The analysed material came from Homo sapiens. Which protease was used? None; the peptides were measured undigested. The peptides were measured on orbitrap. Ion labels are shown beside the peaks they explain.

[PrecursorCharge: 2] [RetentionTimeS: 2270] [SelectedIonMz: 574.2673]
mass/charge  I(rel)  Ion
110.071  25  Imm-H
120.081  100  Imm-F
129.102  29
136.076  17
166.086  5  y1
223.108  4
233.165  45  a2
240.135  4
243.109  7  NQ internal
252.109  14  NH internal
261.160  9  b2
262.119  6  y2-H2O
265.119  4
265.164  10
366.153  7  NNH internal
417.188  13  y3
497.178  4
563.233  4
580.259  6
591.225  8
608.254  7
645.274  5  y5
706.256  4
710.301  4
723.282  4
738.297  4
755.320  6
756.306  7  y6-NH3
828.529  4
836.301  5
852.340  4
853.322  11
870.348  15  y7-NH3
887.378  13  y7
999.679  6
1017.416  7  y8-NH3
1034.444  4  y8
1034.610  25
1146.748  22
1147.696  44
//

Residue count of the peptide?
A total of 9 residues.

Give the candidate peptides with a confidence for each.
IFNQNNHNF [very high]

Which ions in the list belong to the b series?
b2.

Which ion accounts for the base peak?
The m/z 120.081 peak is Imm-F, meaning the immonium ion of phenylalanine.